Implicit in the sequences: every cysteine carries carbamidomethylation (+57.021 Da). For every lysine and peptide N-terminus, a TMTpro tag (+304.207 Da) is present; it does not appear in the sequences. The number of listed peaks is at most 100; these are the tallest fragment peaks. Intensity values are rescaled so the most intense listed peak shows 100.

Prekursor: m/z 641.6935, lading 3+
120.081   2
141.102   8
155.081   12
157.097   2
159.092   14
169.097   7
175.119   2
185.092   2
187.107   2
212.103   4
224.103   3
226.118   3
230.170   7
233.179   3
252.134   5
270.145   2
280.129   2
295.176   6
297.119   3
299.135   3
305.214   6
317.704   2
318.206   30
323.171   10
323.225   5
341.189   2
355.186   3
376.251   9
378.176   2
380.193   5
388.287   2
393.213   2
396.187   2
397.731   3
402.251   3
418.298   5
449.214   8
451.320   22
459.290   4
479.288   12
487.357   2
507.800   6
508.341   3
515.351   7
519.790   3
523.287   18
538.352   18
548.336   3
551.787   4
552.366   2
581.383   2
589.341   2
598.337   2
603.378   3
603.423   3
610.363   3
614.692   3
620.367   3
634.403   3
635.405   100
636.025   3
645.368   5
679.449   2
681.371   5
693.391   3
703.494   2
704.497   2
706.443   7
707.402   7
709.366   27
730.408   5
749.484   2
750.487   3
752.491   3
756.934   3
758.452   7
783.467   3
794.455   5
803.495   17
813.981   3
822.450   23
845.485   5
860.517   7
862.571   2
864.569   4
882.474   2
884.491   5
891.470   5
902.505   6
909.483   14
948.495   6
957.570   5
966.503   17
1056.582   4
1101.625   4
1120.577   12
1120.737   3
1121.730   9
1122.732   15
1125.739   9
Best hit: AM[+15.9949]WISGPGPAPSK
Estimated confidence: 99%
Modified residues: oxidation on M2; Elemental formula: C75[13C]14H141N17[15N]4O23S; Theoretical neutral mass: 1922.0581 Da; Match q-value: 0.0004; Precursor neutral mass: 1922.059 Da; Order taken from the database: none
Fragment annotation: 451.32: y1; 538.35: y2; 635.41: y3; 318.21: y3++; 706.44: y4; 803.50: y5; 402.25: y5++; 860.52: y6; 957.57: y7; 479.29: y7++; 507.80: y8++; 1101.63: y9; 376.25: b1; 523.29: b2; 709.37: b3; 822.45: b4; 909.48: b5; 966.50: b6; 1120.58: b8; 459.29: b2-CH4SO; 645.37: b3-CH4SO; 758.45: b4-CH4SO; 845.49: b5-CH4SO; 891.47: b5-H2O; 902.51: b6-CH4SO; 948.50: b6-H2O; 1056.58: b8-CH4SO; 681.37: a3; 794.46: a4; 141.10: PA-CO internal; 155.08: GP internal; 157.10: PS-CO internal; 169.10: PA internal; 185.09: PS internal; 212.10: GPG internal; 226.12: GPA internal; 252.13: PGP internal; 299.14: SGPG internal; 323.17: PGPA internal; 159.09: imm(W); 305.21: whole tag

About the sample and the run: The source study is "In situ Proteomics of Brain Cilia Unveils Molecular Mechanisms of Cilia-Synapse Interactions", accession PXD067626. The specimen is from Mus musculus. Experimental condition: extract: streptavidin-enriched biotinylated proteins; fraction: fraction 11. The peptides come from proteins digested with trypsin. The fragments were produced by HCD.